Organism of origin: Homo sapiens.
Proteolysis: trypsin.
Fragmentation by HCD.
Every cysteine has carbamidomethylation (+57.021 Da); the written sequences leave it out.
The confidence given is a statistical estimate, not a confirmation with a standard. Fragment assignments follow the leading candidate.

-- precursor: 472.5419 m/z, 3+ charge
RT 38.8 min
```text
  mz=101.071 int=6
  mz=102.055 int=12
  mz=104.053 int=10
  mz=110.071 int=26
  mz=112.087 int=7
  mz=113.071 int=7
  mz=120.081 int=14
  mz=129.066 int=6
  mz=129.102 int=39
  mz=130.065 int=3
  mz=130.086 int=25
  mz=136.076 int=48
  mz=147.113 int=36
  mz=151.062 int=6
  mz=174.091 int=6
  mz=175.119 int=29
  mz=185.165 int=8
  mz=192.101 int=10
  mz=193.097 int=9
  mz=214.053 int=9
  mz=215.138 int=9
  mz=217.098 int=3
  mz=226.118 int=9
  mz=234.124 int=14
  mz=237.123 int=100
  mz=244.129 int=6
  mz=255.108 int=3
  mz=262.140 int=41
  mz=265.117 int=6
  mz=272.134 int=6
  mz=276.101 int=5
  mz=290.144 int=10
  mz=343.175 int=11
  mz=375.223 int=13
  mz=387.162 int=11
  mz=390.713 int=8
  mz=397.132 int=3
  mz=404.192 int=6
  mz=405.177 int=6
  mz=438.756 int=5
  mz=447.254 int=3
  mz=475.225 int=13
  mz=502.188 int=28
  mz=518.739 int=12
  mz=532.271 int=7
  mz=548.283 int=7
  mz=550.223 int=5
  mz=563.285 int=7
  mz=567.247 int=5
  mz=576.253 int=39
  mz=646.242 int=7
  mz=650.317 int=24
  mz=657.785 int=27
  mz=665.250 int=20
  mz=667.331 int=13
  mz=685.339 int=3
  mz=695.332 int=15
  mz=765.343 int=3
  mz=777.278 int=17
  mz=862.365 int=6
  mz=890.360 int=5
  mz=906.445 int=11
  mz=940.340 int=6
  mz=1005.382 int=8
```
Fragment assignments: immonium M (104.05), immonium R-NH3 (112.09), y1-H2O (129.10), y1-NH3 (130.09), immonium Y (136.08), y1 (147.11), a2 (237.12), y2-H2O (244.13), y2 (262.14), b2 (265.12), int(DR) (272.13), int(SGM) (276.10), y3 (375.22), int(DRD) (387.16), int(DRDN[Deamidated]) (502.19), y9 2+ (518.74), int(YDRD) (550.22), y5 (563.29), y10-H2O 2+ (567.25), y10 2+ (576.25), y6 (650.32), y11 2+ (657.79), y7 (765.34), y8-H2O (862.37)
Best match: TYDRDN[Deamidated]SGMIDK (confidence 99%)
Modified residues: deamidation on N6; Chemical formula: C57H90N16O24S; Mass error: +0.3 ppm; Explained intensity: 58%; Bonds covered: 9 of 11; Organism: Homo sapiens; Measured neutral mass: 1414.604 Da